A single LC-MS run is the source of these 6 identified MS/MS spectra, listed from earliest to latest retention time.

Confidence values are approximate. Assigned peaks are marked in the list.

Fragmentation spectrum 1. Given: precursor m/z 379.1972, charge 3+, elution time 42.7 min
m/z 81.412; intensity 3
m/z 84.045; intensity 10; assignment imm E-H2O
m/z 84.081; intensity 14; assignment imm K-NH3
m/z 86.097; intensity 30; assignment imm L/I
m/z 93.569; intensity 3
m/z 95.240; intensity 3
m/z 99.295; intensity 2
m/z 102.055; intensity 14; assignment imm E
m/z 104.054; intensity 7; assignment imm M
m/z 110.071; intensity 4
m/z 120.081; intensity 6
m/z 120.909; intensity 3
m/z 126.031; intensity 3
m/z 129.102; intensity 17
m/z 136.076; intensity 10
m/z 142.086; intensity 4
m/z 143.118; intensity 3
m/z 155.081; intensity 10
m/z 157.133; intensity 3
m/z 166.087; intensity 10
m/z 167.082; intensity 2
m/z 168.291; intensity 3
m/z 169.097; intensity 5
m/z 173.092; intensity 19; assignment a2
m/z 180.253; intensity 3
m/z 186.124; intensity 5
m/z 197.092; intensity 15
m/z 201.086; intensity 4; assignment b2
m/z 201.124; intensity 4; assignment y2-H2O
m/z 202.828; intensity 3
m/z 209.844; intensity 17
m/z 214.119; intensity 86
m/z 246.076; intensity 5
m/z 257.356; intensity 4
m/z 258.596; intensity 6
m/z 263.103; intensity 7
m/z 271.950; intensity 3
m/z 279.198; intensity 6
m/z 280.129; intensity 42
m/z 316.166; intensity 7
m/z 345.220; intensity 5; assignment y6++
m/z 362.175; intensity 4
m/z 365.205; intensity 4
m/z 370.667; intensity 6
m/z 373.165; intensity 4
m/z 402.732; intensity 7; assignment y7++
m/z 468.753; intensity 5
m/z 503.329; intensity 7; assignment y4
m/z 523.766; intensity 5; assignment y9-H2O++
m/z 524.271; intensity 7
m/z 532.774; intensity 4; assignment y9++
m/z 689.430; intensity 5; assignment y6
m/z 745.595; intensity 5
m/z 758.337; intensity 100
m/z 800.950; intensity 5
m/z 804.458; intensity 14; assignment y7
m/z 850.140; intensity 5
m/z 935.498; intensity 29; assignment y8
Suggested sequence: AEMDSVKRSL
Assignment confidence: near certain
Not ruled out: none close

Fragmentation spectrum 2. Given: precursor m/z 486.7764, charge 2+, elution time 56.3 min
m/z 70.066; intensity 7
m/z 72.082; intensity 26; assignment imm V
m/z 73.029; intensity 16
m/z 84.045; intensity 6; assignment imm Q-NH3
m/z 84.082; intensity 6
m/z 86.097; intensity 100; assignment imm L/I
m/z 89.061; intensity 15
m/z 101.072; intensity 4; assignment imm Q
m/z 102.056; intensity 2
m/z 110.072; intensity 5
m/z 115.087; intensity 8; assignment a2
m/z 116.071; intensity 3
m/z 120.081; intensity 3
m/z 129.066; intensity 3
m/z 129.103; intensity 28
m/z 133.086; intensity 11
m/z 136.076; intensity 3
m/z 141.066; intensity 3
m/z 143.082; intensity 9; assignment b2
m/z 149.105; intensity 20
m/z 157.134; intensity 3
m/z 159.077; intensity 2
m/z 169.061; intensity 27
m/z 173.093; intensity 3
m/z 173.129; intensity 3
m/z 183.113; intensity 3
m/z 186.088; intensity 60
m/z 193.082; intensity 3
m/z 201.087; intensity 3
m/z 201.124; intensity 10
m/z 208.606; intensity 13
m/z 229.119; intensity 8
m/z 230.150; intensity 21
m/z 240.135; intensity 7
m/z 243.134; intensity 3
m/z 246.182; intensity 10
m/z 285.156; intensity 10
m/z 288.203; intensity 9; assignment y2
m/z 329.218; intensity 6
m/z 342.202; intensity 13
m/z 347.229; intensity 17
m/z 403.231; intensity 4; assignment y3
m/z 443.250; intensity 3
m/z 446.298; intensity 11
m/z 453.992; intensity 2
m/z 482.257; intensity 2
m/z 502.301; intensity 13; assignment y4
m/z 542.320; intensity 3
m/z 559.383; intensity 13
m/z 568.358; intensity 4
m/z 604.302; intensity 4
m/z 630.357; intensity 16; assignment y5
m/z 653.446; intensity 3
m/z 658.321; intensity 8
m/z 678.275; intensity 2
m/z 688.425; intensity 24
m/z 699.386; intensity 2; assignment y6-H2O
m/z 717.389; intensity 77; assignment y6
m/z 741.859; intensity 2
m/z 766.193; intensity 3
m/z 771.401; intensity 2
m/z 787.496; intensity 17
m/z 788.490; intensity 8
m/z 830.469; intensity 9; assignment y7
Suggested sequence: AAISQVDRL
Assignment confidence: near certain
Not ruled out: none close

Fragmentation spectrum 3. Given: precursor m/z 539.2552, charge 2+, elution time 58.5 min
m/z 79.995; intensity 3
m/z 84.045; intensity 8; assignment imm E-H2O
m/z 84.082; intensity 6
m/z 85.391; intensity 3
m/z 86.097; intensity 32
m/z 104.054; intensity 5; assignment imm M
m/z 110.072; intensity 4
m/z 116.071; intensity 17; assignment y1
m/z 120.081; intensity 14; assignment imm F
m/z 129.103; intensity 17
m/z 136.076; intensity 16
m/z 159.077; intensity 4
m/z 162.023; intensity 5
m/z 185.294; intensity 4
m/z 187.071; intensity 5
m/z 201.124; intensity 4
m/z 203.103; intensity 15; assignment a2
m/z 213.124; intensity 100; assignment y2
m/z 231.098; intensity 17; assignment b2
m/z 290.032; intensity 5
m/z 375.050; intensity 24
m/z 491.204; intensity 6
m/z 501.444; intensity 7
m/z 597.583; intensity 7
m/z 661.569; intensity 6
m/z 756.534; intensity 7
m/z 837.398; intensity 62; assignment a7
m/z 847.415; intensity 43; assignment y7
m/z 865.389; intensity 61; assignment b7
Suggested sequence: TEMERFAPP
Assignment confidence: very likely
Not ruled out: none close

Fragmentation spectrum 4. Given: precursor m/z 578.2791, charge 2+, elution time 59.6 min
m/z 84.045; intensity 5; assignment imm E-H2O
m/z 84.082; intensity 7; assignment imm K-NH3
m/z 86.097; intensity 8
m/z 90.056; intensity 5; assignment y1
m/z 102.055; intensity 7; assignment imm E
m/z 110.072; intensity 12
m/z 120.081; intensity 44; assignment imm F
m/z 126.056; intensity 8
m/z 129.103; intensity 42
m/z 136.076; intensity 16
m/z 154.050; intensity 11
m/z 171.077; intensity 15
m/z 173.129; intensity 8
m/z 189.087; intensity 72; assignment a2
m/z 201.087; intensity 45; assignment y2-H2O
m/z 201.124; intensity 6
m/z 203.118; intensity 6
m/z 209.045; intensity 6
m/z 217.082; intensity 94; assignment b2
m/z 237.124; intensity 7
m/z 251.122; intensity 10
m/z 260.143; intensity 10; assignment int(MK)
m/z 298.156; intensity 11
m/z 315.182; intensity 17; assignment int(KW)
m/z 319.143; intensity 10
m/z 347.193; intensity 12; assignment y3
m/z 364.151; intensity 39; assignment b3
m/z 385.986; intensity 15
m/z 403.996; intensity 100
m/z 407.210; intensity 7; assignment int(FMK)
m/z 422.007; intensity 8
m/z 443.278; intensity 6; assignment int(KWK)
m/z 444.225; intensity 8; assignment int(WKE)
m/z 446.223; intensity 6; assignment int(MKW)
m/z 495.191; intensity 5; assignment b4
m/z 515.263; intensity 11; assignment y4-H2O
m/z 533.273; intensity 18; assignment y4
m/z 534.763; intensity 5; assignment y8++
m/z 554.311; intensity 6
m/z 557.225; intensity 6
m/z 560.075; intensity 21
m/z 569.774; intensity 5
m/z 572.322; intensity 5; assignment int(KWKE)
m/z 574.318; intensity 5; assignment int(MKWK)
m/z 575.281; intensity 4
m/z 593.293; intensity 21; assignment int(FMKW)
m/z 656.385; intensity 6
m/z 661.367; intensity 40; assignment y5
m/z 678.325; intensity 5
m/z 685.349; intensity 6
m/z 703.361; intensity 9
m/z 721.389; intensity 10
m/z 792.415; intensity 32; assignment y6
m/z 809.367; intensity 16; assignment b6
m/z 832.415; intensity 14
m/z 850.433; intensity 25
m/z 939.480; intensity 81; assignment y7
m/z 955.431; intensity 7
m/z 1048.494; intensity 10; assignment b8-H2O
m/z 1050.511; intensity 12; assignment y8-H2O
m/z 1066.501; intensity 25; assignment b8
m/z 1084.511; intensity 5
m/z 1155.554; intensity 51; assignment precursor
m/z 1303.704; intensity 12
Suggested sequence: SEFMKWKEA
Assignment confidence: near certain
Not ruled out: none close

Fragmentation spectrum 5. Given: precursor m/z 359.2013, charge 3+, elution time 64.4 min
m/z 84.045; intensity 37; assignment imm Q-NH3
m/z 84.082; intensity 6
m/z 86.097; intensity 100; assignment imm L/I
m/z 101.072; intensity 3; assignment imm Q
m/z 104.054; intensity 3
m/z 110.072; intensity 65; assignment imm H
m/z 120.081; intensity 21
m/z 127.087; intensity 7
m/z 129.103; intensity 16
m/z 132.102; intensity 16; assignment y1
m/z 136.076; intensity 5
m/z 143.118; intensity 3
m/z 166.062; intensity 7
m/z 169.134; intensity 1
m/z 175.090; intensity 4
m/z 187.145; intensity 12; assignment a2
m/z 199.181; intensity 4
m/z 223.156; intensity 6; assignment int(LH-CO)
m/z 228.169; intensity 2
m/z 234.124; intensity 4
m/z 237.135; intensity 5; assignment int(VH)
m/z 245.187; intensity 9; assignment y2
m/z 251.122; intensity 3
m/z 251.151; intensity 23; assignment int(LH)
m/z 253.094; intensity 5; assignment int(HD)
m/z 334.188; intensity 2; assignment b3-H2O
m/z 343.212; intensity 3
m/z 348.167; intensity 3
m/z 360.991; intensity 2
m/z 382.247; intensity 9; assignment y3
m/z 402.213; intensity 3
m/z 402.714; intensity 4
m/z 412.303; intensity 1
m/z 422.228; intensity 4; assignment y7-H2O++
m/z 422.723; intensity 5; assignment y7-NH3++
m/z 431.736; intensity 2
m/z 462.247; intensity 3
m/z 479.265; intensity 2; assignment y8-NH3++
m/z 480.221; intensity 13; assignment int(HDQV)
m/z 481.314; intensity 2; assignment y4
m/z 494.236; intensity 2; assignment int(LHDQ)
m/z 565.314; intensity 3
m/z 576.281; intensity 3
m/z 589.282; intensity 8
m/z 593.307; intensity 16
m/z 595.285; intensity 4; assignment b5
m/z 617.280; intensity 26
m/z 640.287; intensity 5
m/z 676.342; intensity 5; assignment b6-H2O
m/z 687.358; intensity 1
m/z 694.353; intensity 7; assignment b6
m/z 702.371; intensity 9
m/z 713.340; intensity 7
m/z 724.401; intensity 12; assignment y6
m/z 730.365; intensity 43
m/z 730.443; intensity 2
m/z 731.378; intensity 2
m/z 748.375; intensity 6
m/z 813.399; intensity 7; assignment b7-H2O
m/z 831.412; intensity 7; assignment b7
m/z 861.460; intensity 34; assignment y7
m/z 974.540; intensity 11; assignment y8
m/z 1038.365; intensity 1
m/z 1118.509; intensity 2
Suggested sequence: TLHDQVHLL
Assignment confidence: near certain
Not ruled out: none close

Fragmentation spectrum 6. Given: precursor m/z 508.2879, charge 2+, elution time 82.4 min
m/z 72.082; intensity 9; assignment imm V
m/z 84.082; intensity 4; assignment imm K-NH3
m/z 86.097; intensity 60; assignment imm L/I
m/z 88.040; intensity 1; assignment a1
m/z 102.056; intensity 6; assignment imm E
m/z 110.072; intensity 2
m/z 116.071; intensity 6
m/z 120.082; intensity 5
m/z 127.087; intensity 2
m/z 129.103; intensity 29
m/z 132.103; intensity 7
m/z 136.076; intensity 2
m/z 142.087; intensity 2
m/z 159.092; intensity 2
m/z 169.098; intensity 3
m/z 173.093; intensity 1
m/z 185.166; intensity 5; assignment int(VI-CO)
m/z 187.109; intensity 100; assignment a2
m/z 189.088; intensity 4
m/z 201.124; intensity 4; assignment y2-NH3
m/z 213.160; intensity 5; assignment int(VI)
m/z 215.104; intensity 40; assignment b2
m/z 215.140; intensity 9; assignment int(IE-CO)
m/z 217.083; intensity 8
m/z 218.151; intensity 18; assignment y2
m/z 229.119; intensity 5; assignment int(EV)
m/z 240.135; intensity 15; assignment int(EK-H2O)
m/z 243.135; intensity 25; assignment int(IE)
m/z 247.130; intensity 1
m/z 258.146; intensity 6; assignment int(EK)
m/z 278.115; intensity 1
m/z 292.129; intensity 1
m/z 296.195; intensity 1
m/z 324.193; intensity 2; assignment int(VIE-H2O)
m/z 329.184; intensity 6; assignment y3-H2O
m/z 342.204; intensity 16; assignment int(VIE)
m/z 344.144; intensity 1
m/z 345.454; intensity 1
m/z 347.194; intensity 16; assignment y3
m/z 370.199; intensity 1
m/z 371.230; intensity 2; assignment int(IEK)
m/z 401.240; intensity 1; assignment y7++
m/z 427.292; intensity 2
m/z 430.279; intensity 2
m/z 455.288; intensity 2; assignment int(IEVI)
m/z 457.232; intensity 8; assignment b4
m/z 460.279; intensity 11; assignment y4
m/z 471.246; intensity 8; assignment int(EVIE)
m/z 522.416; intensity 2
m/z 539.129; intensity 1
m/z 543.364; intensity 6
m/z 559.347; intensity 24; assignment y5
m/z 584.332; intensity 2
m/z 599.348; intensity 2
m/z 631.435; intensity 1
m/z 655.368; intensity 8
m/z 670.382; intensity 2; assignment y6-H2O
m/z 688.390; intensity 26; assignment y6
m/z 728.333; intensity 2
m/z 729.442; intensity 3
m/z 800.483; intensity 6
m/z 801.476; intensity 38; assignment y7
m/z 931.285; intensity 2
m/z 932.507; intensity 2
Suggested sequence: DVIEVIEKA
Assignment confidence: near certain
Not ruled out: none close

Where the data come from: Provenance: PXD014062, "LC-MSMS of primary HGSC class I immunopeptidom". Sample source (organism): Homo sapiens. Survey of the MHC class I immunopeptidome of primary high-grade serous ovarian cancer tumors to find tumor-specific antigens, including those from non-exonic and aberrantly expressed sequences. Each tumor was analysed separately, with some tumors injected twice; there are no treatment or control groups. Enzyme field: none; sample not digested. MS/MS acquired on Q Exactive HF.